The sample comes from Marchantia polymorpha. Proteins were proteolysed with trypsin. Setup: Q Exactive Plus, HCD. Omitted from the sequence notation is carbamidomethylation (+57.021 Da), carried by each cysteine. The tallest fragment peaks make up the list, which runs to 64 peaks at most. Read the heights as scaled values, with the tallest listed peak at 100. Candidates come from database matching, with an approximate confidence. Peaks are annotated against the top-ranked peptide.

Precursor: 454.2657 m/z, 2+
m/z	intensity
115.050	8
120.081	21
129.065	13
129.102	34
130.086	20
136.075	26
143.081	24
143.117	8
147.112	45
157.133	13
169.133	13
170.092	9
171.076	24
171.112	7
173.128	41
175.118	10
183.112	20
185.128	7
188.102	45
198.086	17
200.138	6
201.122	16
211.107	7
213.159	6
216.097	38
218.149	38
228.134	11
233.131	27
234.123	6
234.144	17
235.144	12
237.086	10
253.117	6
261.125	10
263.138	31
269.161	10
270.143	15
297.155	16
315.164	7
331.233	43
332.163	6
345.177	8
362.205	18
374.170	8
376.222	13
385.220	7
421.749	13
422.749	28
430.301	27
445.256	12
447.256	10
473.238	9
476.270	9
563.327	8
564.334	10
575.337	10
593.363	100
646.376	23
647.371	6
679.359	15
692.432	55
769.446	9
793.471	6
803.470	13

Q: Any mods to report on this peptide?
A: The answer is no.

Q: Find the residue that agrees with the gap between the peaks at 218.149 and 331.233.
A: The spacing of 113.084 matches leucine or isoleucine (L/I), whose residue mass is 113.084.

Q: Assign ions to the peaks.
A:
- 129.102: y1-H2O+
- 130.086: y1-NH3+
- 136.075: imm Y
- 147.112: y1+
- 157.133: LA-CO internal
- 185.128: LA internal
- 188.102: a2+
- 198.086: b2-H2O+
- 200.138: y2-H2O+
- 201.122: y2-NH3+
- 213.159: VL internal
- 216.097: b2+
- 218.149: y2+
- 235.144: VY-CO internal
- 263.138: VY internal
- 297.155: b3-H2O+
- 315.164: b3+
- 331.233: y3+
- 362.205: VYV internal
- 376.222: YVL internal
- 430.301: y4+
- 445.256: prec-H2O++
- 447.256: YVLA internal
- 593.363: y5+
- 692.432: y6+

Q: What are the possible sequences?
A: NTVYVLAK (near certain)
Another precursor seems to contribute: M[+15.9949]LAVLESK, 2+, precursor 453.75. Ions: y2+ 234.144, b2+ 261.125, b3+ 332.163, y4+ 476.270, y5+ 575.337, y6+ 646.376